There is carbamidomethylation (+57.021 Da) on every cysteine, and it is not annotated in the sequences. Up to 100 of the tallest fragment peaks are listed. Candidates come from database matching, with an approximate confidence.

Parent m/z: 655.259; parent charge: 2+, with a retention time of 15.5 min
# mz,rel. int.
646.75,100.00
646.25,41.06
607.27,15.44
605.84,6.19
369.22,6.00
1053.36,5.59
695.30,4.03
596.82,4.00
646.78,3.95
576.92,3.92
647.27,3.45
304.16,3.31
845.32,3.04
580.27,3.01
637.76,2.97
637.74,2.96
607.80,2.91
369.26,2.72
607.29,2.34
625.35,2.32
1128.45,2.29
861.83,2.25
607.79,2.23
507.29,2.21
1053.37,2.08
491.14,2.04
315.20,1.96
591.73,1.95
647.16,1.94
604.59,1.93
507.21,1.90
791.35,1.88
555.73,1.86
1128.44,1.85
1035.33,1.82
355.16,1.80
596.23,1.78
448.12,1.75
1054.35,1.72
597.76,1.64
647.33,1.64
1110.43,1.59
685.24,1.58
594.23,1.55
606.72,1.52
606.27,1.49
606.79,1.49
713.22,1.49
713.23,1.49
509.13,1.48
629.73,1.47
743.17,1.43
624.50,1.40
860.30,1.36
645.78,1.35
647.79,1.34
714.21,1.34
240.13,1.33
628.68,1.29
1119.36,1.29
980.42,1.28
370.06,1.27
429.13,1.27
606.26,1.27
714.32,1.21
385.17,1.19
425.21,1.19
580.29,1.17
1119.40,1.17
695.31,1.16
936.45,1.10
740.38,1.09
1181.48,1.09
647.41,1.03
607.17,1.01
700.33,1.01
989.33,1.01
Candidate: QKDY[Phospho]DFEER
Reliability: firm
PTMs: phosphorylation on Y4 | Monoisotopic mass: 1308.5024 Da | Share of listed intensity explained: 55% | Backbone bonds with an ion: 4 of 8 | From protein: Zinc finger matrin-type protein 2 (ZMAT2, Q96NC0) | Protein positions: 137-145 | Species: Homo sapiens | Neutral mass: 1308.503 Da
Labelled peaks: y2 (304.16); y4 (580.27); y5 (695.30); y7 (1053.36); y7-H2O (1035.33); b2-NH3 (240.13); b3-NH3 (355.16); b5-NH3 (713.22); b6-NH3 (860.30); b7-NH3 (989.33); precursor-H3PO4 2+ (606.27); precursor-H2O 2+ (646.25); precursor-NH3 2+ (646.75)

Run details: Biological source: Homo sapiens. Sample details: strain: HEK293T; material: cell lysate; extract: TiO2 phosphopeptide enrichment. Proteolysis was carried out with trypsin.